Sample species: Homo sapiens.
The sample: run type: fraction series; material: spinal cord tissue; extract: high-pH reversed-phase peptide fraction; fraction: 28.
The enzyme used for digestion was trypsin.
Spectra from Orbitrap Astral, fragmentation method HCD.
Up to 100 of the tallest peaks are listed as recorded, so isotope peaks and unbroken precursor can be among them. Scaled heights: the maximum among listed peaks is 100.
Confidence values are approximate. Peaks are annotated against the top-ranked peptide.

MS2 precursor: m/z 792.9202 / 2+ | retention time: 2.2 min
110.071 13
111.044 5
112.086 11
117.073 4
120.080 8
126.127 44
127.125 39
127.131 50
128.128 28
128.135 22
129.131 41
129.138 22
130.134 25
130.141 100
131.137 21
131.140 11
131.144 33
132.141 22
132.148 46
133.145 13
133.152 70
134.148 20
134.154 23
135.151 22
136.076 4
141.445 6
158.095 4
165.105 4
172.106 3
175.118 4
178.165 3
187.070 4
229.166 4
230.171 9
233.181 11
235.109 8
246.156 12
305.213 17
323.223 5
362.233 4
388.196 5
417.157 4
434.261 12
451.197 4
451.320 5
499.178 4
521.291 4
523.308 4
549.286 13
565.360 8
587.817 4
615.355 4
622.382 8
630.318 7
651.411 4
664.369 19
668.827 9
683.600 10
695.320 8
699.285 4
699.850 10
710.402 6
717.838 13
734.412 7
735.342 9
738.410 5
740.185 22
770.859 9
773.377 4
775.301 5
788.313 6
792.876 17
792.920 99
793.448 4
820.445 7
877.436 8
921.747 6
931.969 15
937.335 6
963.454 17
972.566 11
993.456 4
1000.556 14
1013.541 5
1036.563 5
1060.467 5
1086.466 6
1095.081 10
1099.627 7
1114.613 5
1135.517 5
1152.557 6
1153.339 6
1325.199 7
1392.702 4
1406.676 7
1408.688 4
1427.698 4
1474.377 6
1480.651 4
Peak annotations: reporter ion (130.141), precursor(2+) (792.920), reporter ion (133.152), reporter ion (127.131), reporter ion (132.148), reporter ion (126.127), reporter ion (129.131), reporter ion (127.125), reporter ion (131.144), reporter ion (128.128), reporter ion (130.134), reporter ion (134.154), reporter ion (129.138), reporter ion (128.135), reporter ion (135.151), reporter ion (132.141), reporter ion (131.137), reporter ion (134.148), b6 (963.454), cleaved tag (305.213), b2 (549.286), reporter ion (133.145), b1 (434.261), reporter ion (131.140), b4 (735.342), y3 (622.382), y2 (565.360), y1 (451.320), y7 (1036.563), a2 (521.291)
Match: [TMTpro]-EDGEIDGNK[TMTpro] (90%)
Chemical formula: C54[13C]14H111N13[15N]4O25
Calculated mass: 1583.8288 Da
Error: -1.9 ppm
Share of listed intensity explained: 64%
Bond coverage: 6 of 8
Source protein: Nucleolin (NCL, P19338)
Protein positions: 631-639
Peptide ends: one end was not made by the enzyme